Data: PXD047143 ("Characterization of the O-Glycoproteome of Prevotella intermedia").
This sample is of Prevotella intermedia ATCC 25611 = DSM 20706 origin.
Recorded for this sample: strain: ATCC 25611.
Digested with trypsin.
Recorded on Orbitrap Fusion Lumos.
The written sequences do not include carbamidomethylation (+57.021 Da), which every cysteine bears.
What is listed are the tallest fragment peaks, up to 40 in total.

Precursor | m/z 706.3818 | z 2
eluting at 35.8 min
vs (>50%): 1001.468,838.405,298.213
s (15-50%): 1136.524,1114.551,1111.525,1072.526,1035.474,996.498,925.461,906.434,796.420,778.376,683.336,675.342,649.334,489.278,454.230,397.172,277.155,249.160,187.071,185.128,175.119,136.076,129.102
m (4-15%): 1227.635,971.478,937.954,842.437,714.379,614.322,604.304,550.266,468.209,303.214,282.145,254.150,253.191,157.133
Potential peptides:
#1 IALLYYADGEKR | very strong, 99%
PTMs: none
Elemental formula: C65H102N16O19
Precursor error: -1.2 ppm
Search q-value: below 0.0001
Annotated peaks: [(175.119, "y1 +R"), (303.214, "y2 +K"), (489.278, "y4 +GE"), (604.304, "y5 +D"), (675.342, "y6 +A"), (838.405, "y7 +Y"), (1001.468, "y8 +Y"), (1114.551, "y9 +L"), (1227.635, "y10 +L"), (614.322, "y10²⁺"), (185.128, "b2 +IA"), (298.213, "b3 +L"), (157.133, "a2"), (249.160, "LY-CO internal"), (277.155, "LY internal"), (136.076, "immonium Y")]
Likely interfering peptide: EGLDAELTQSGYK, 2+, precursor 705.84. Ions: b2 187.071, y4 454.230, y6 683.336, y7 796.420, y8 925.461, y9 996.498, y10 1111.525